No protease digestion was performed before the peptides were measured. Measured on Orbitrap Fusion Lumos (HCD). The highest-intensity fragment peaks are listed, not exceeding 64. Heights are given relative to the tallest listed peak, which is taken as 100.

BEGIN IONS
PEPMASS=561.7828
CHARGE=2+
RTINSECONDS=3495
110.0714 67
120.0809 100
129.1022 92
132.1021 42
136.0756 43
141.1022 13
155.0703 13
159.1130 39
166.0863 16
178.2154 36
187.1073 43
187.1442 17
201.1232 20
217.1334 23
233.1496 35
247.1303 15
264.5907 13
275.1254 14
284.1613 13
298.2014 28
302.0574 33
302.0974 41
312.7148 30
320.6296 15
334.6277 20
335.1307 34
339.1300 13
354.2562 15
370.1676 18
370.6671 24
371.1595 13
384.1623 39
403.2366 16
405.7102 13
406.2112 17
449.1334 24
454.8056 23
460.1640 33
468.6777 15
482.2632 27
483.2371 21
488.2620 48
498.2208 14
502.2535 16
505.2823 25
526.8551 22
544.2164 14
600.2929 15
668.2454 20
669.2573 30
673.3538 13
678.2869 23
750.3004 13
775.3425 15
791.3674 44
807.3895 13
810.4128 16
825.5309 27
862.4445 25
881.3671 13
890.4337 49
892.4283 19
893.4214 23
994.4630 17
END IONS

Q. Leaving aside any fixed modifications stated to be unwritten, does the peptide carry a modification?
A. No, none.

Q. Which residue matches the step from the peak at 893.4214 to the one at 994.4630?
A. Spacing 101.0416 -> threonine (T), residue mass 101.0477.

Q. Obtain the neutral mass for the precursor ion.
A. Applying (m/z − 1.00728) × 2 yields 1121.551 Da.

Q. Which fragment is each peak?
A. 166.0863 -> y1 +F, 893.4214 -> y7, 994.4630 -> y8 +T, 673.3538 -> b6, 810.4128 -> b7 +H, 405.7102 -> b7^2, 110.0714 -> immonium H, 120.0809 -> immonium F

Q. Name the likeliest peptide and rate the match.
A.
1. KTSDQIHFF: very strong